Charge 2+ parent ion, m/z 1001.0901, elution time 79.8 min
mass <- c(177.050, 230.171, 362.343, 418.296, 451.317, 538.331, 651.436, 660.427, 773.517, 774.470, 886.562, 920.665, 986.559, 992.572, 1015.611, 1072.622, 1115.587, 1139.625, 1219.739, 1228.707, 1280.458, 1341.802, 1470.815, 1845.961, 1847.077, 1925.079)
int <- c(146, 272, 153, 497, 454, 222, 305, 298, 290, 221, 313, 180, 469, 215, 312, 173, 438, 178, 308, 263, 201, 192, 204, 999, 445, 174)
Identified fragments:
- 451.317: y1 +K(tmtpro)
- 651.436: y3 +LS
- 986.559: y6 +GFM
- 1115.587: y7 +E
- 1228.707: y8 +I
- 1341.802: y9 +L
- 1470.815: y10 +E
- 418.296: b1 +(tmtpro)-L
- 660.427: b3 +LE
- 773.517: b4 +L
- 1219.739: b8
- 992.572: precursor-NH3++
Match: (tmtpro)-LLELIEGFMLSK(tmtpro)
Probability correct: 99%
Could also be: none close
Molecular formula: C81[13C]14H159N15[15N]4O24S
Monoisotopic mass: 2000.1877 Da
Explained intensity: 50%
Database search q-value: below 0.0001

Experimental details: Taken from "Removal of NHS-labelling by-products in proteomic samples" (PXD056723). Organisms in this study: Homo sapiens and Bos taurus. Sample conditions: strain: Expi293; material: cell line tryptic peptides; treatment: Tris quench. The digesting enzyme was trypsin. Acquired on Orbitrap Ascend with HCD.